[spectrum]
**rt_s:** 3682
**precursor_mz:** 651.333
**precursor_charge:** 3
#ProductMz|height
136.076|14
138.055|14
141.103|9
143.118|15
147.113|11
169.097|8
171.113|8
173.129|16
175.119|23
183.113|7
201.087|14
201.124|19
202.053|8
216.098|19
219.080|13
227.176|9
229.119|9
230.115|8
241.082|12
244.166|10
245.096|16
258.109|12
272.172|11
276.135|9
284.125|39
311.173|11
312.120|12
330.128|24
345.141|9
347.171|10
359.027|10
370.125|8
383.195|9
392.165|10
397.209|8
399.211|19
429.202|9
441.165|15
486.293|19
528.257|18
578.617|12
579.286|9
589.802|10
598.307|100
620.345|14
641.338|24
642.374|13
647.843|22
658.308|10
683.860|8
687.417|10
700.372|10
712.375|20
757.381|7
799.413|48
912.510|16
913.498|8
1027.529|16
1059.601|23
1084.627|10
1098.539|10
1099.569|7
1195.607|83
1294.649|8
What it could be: {"LSQEEAVPADLSALESHR": "99%"}
Modified residues: none
Calculated mass: 1950.9647 Da
Intensity explained: 65%
Cleavages seen: 10 of 17
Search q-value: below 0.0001
Neutral mass: 1950.977 Da
Residues the ladder does not order: L1-S2, Q3-A6, P8-A9, D10-L11, S16-H17
What each peak is: 141.103 [internal PA-CO], 143.118 [internal AV-CO], 169.097 [internal PA], 171.113 [internal AV], 173.129 [a2+], 175.119 [y1+], 183.113 [b2-H2O+], 201.087 [internal EA], 201.124 [b2+], 216.098 [internal SQ], 229.119 [internal DL], 230.115 [internal QE-CO], 258.109 [internal QE], 284.125 [internal PAD], 311.173 [b3-H2O+], 312.120 [internal EEA-H2O], 330.128 [internal EEA], 345.141 [internal SQE], 383.195 [internal VPAD], 397.209 [internal EAVP], 399.211 [y3+], 429.202 [internal EEAV], 528.257 [y4+], 589.802 [y11-NH3++], 598.307 [y11++], 641.338 [y5+], 647.843 [y12++], 658.308 [b6+], 712.375 [y6+], 757.381 [b7+], 799.413 [y7+], 1027.529 [y9+], 1195.607 [y11+]

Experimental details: The origin of the sample is Mus musculus. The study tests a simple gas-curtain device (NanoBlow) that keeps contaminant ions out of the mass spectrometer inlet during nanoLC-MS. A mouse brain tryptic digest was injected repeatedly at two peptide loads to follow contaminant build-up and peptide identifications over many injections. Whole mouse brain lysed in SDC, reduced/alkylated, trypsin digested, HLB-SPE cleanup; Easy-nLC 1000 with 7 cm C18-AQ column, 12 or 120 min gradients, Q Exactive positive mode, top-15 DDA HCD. Experimental condition: material: brain tryptic digest; dose: 100 ng peptide injected. Digestion enzyme: trypsin. The peptide ions were fragmented by HCD; the mass spectrometer was Q Exactive.